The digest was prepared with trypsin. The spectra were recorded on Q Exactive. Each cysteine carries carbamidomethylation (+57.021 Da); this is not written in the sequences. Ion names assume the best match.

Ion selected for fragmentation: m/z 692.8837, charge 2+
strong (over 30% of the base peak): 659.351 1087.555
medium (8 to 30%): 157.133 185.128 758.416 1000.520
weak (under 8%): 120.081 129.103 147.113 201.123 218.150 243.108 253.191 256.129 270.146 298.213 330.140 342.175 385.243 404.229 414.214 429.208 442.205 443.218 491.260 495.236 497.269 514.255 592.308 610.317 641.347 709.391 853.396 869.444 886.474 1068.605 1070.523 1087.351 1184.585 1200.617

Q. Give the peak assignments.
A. 147.11: y1 +K | 218.15: y2 +A | 404.23: y3 +W | 491.26: y4 +S | 659.35: y6 +PA | 758.42: y7 +V | 886.47: y8 +Q | 1000.52: y9 +N | 1087.56: y10 +S | 185.13: b2 +AL | 298.21: b3 +L | 385.24: b4 +S | 129.10: y1-H2O | 201.12: y2-NH3 | 869.44: y8-NH3 | 1070.52: y10-NH3 | 592.31: y11-NH3++ | 610.32: b6-NH3 | 709.39: b7-NH3 | 157.13: a2 | 243.11: int NQ | 256.13: int PAS | 330.14: int SNQ | 342.18: int NQV | 429.21: int SNQV | 442.21: int PASW

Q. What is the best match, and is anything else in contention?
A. ALLSNQVPASWAK
Certainty: 99%
Close rivals: n/a